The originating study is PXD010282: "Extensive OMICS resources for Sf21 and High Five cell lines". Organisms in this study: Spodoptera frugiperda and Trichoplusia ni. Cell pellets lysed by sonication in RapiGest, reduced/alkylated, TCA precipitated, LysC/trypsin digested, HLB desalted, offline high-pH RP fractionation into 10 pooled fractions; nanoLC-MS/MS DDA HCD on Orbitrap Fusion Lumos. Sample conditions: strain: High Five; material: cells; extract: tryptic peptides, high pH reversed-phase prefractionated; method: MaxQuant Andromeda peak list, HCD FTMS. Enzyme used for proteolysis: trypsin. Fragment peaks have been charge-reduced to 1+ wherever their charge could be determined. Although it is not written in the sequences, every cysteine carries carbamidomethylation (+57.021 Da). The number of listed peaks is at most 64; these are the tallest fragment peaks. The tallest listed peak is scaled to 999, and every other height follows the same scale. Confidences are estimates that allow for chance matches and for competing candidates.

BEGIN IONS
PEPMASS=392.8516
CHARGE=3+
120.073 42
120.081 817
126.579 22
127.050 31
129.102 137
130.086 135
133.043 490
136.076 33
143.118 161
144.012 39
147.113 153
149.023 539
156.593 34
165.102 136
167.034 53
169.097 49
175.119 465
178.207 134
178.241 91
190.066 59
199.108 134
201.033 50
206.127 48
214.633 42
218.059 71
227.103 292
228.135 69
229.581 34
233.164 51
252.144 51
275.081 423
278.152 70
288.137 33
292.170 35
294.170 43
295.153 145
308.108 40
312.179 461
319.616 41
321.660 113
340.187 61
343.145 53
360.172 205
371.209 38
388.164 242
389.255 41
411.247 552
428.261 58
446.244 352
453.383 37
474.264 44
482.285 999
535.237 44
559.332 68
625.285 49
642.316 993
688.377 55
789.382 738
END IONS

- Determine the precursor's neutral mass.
  Taking the proton mass 1.00728 off the m/z and then multiplying by 3 gives 1175.533 Da.

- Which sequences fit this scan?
  CGGLFCAVHR
Confidence: 99%

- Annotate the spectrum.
  y1 +R 175.12, y2 +H 312.18, y2²⁺ 156.59, y3 +V 411.25, y3²⁺ 206.13, y4 +A 482.29, y5 +C 642.32, y5²⁺ 321.66, y6 +F 789.38, b2 +CG 218.06, b3 +G 275.08, b4 +L 388.16, b5 +F 535.24, y2-NH3 295.15, y5-NH3 625.29, a1 133.04, a2 190.07, a4 360.17, int. GGL 228.14, int. FC 308.11, immonium F 120.08

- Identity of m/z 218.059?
  m/z 218.059 = b2; the first 2 residues (CG), charge 1+.